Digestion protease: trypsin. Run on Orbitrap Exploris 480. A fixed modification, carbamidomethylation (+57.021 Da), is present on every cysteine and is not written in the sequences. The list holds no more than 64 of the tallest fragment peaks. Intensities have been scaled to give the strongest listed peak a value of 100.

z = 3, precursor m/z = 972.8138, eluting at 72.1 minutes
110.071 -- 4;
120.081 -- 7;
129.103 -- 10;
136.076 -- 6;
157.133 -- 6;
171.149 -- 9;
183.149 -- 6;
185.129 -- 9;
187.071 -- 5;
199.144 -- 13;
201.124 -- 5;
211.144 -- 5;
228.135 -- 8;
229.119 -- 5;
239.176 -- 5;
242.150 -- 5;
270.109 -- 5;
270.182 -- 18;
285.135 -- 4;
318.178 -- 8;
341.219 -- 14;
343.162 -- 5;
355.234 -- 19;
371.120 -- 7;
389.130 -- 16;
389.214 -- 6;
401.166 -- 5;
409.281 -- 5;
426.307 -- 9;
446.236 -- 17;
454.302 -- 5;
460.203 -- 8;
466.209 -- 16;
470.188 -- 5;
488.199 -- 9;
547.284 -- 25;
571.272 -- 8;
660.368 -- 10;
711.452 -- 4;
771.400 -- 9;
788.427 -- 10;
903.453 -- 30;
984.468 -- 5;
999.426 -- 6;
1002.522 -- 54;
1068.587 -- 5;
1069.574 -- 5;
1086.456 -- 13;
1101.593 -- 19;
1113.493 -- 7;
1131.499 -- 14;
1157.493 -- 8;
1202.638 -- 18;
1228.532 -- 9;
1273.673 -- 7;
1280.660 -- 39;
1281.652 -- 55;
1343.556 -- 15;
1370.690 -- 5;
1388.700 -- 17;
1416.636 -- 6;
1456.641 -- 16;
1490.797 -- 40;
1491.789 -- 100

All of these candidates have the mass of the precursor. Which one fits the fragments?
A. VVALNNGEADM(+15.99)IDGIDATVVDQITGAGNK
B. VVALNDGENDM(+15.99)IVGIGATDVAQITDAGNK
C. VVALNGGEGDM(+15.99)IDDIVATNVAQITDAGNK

Which one? A, VVALNNGEADM(+15.99)IDGIDATVVDQITGAGNK. Matched b and y fragment ions: 14 for A, 4 for B and 4 for C.

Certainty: 99%
Marked peaks: {"y3": 318.178, "y4": 389.214, "y5": 446.236, "y6": 547.284, "y7": 660.368, "y8": 788.427, "y9": 903.453, "y10": 1002.522, "y11": 1101.593, "y12": 1202.638, "y13": 1273.673, "y14": 1388.700, "b2": 199.144, "b3": 270.182, "y1-H2O": 129.103, "y8-NH3": 771.400, "y14-H2O": 1370.690, "b11-NH3": 1113.493, "a2": 171.149, "VDQ internal": 343.162, "DGID internal": 401.166}
Looks chimeric with: ALIGVPIPDENNPINIVR (2+), giving b2 185.129, b4 355.234, b5 454.302, y6 711.452, y9 1068.587, y11 1280.660, y13 1490.797